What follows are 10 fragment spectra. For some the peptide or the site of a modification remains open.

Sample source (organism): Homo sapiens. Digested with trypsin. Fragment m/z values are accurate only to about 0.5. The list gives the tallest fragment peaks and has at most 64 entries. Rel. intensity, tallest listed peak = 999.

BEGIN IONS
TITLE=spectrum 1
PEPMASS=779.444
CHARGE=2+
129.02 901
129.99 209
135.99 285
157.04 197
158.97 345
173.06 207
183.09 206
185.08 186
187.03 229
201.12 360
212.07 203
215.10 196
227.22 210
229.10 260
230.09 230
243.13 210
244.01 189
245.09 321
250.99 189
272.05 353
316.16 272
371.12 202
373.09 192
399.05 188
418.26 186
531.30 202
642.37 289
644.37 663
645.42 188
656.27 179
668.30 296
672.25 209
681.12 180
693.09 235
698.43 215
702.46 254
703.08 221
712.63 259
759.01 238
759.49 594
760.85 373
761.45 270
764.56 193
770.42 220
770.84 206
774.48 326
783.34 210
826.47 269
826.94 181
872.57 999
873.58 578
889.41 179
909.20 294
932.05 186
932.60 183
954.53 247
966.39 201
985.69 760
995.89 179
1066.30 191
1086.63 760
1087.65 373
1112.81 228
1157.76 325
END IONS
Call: GVDEATIIDILTK(+14.02)R
Confidence in the match: 0.65
Lower-ranked matches: GVDEATIIDILTKR(+14.02), 0.25
The doubt is over which residue is modified.
Fragment assignments for the leading candidate:
- 418.26: y3+
- 531.30: y4+
- 644.37: y5+
- 759.49: y6+
- 872.57: y7+
- 985.69: y8+
- 1086.63: y9+
- 1157.76: y10+
- 157.04: b2+
- 272.05: b3+
- 668.30: b7-H2O+
- 129.02: a2+
- 373.09: a4+
- 770.42: p-H2O++
- 645.42: y5+ isotope
- 873.58: y7+ isotope
- 1087.65: y9+ isotope

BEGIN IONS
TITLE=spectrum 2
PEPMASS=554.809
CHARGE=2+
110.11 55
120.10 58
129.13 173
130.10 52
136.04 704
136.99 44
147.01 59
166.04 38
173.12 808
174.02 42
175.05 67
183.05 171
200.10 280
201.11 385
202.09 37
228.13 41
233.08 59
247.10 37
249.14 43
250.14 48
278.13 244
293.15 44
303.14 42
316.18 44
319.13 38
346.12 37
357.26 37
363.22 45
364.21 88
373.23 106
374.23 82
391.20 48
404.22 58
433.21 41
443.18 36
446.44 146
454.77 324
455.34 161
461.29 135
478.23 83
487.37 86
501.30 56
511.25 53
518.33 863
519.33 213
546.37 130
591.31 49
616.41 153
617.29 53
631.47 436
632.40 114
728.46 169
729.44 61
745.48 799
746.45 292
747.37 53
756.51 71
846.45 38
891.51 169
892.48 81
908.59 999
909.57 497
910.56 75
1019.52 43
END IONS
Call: SLYNLGGSK(+14.02)R
Confidence in the match: 0.75
Lower-ranked matches: none
Fragment assignments:
- 175.05: y1+
- 404.22: y3+
- 461.29: y4+
- 518.33: y5+
- 631.47: y6+
- 316.18: y6++
- 745.48: y7+
- 373.23: y7++
- 908.59: y8+
- 454.77: y8++
- 201.11: b2+
- 364.21: b3+
- 478.23: b4+
- 591.31: b5+
- 501.30: y5-NH3+
- 728.46: y7-NH3+
- 891.51: y8-NH3+
- 183.05: b2-H2O+
- 346.12: b3-H2O+
- 173.12: a2+
- 136.04: immonium Y
- 519.33: y5+ isotope
- 632.40: y6+ isotope
- 729.44: y7-NH3+ isotope
- 746.45: y7+ isotope
- 892.48: y8-NH3+ isotope
- 909.57: y8+ isotope

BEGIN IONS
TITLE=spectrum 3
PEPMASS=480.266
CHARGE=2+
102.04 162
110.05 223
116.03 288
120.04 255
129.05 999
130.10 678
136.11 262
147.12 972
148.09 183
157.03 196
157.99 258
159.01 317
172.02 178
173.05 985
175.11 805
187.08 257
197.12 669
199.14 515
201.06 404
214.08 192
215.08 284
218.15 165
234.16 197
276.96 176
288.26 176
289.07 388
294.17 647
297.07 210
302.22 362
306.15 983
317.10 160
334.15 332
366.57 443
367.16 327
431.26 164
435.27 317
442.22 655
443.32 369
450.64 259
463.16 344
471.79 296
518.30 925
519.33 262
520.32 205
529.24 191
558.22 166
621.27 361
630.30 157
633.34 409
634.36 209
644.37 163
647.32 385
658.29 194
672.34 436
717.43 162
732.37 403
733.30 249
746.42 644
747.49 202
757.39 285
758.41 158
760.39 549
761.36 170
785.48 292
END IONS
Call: GRLDSE(+14.02)LR
Confidence in the match: 0.90
Lower-ranked matches: none
Molecular formula: C39H70N14O14
Order not shown by the fragments: G1-R2
Fragment assignments:
- 175.11: y1+
- 288.26: y2+
- 431.26: y3+
- 518.30: y4+
- 633.34: y5+
- 746.42: y6+
- 214.08: b2+
- 442.22: b4+
- 529.24: b5+
- 672.34: b6+
- 785.48: b7+
- 157.03: y1-H2O+
- 197.12: b2-NH3+
- 644.37: a6+
- 757.39: a7+
- 519.33: y4+ isotope
- 634.36: y5+ isotope
- 747.49: y6+ isotope

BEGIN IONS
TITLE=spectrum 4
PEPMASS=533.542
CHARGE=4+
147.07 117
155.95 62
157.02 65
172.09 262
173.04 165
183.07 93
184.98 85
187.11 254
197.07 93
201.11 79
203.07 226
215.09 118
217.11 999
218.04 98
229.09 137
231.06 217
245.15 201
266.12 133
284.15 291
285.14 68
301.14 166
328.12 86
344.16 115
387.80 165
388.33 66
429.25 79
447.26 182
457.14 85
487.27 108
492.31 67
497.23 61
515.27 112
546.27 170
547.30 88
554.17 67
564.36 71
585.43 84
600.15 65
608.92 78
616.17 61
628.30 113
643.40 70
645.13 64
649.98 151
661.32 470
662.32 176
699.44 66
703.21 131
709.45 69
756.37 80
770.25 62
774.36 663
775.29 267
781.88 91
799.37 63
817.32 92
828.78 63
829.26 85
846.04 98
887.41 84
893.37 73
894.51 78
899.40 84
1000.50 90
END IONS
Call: not identified

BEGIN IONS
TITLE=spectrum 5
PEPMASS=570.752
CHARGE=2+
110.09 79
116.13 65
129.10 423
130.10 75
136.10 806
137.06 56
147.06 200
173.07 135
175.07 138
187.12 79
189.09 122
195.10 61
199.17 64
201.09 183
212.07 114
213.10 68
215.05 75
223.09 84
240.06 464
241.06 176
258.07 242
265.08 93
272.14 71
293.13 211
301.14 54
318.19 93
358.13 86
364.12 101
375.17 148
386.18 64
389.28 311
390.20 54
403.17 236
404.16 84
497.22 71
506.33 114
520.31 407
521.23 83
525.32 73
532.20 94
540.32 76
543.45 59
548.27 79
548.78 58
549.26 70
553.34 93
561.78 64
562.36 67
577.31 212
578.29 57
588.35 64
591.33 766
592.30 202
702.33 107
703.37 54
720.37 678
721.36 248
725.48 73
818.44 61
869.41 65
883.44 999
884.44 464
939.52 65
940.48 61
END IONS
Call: EQYEAMAE(+14.02)R
Confidence in the match: 0.85
Lower-ranked matches: EQYEAMAER(+14.02), 0.05
The doubt is over which residue is modified.
Molecular formula: C47H73N13O18S
Order not shown by the fragments: none
Fragment assignments for the leading candidate:
- 175.07: y1+
- 318.19: y2+
- 389.28: y3+
- 520.31: y4+
- 591.33: y5+
- 720.37: y6+
- 883.44: y7+
- 506.33: y8++
- 258.07: b2+
- 301.14: y2-NH3+
- 702.33: y6-H2O+
- 240.06: b2-H2O+
- 403.17: b3-H2O+
- 532.20: b4-H2O+
- 561.78: p-H2O++
- 136.10: immonium Y
- 390.20: y3+ isotope
- 521.23: y4+ isotope
- 592.30: y5+ isotope
- 721.36: y6+ isotope
- 884.44: y7+ isotope

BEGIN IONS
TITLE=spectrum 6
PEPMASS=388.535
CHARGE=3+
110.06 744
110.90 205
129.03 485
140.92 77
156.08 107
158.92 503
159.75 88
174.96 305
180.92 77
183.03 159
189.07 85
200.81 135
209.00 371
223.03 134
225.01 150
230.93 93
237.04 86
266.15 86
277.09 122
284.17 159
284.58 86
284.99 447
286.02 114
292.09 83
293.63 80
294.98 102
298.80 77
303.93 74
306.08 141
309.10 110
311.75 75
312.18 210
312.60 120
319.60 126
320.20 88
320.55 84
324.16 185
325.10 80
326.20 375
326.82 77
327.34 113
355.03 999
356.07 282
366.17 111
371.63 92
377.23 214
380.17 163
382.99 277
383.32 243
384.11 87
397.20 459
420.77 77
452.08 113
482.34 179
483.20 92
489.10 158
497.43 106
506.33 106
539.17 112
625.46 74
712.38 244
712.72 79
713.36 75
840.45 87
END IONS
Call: DAHKSE(+14.02)VAHR
Confidence in the match: 0.85
Lower-ranked matches: none
Molecular formula: C48H78N18O16
Order not shown by the fragments: D1-A2
Fragment assignments:
- 174.96: y1+
- 312.18: y2+
- 383.32: y3+
- 482.34: y4+
- 625.46: y5+
- 712.38: y6+
- 840.45: y7+
- 420.77: y7++
- 326.82: y8+++
- 324.16: b3+
- 539.17: b5+
- 284.99: b8+++
- 366.17: y3-NH3+
- 306.08: b3-H2O+
- 110.06: immonium H

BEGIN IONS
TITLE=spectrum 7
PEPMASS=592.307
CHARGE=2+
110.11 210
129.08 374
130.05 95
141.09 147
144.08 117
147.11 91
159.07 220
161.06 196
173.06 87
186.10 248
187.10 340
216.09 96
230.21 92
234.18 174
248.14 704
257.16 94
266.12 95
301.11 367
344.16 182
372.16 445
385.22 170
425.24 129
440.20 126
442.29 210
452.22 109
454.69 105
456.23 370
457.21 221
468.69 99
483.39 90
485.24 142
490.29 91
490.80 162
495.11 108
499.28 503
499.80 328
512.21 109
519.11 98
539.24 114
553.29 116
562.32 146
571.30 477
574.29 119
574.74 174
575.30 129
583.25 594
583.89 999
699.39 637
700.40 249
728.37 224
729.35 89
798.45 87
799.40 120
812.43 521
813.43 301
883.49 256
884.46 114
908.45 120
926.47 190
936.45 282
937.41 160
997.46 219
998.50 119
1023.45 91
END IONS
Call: none found

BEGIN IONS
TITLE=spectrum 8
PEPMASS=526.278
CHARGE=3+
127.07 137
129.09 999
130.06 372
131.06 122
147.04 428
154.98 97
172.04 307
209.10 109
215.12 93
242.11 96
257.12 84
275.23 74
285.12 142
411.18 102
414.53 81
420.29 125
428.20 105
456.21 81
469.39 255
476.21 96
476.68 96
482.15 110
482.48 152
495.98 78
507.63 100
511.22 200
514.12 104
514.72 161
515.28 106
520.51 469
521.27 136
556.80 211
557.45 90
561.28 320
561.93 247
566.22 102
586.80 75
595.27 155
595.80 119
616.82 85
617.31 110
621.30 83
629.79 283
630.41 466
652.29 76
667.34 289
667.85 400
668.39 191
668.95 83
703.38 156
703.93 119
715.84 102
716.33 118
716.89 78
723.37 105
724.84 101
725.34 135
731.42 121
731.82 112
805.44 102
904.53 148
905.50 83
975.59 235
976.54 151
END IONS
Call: GNFHAVYR(+14.02)DDLKK
Confidence in the match: 0.40
Lower-ranked matches: GNFHAVYRD(+14.02)DLKK, 0.20; GNFHAVYRDD(+14.02)LKK, 0.20
The doubt is over which residue is modified.
Fragment assignments for the leading candidate:
- 147.04: y1+
- 275.23: y2+
- 476.21: y7++
- 561.28: y9++
- 629.79: y10++
- 703.38: y11++
- 172.04: b2+
- 456.21: b4+
- 595.27: b10++
- 652.29: b11++
- 715.84: b12++
- 129.09: y1-H2O+
- 154.98: b2-NH3+
- 520.51: p-H2O+++

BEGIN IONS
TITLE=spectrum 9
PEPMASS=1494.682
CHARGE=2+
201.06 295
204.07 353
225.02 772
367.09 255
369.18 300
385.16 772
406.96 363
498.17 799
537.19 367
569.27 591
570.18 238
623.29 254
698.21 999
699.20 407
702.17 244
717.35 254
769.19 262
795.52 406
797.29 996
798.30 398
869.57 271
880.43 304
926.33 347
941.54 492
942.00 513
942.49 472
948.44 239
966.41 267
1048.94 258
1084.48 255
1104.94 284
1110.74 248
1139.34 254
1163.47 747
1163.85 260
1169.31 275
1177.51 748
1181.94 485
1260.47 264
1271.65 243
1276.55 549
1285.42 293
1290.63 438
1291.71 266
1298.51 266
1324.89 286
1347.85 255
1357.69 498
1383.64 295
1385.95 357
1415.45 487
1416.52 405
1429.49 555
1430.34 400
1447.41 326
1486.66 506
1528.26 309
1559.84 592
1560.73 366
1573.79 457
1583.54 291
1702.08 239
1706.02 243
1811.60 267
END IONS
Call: unidentified

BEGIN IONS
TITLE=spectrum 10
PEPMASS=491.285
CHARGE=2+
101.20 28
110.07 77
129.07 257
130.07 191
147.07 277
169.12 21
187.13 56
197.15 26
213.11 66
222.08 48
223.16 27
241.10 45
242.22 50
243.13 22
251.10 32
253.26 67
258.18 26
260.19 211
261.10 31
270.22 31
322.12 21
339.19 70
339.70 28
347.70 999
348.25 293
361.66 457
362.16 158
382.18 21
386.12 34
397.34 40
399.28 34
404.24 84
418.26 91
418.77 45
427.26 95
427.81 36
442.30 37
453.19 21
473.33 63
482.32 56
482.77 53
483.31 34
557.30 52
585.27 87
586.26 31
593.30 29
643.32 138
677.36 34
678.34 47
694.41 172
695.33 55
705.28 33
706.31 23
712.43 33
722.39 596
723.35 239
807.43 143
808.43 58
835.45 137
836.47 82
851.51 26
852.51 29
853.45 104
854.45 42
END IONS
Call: no peptide assigned